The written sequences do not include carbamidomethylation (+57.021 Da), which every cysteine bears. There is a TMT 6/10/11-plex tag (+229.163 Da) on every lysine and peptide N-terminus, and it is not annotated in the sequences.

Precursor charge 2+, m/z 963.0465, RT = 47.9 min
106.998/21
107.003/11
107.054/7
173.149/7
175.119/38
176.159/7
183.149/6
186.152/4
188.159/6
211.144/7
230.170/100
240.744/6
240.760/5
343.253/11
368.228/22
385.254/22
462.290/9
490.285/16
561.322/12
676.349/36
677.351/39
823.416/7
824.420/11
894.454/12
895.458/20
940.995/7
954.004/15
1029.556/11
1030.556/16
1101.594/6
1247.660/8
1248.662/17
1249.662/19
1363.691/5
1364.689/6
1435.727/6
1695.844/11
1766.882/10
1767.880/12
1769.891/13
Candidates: no peptide assigned

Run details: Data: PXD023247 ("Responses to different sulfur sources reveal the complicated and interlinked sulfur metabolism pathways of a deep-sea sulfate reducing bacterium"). Species sampled: Oceanidesulfovibrio marinus. Sample details: run type: fraction series; strain: CS1; material: cells. Proteins were cut into peptides with trypsin. The instrument in this experiment was Q Exactive Plus; ions were fragmented by HCD.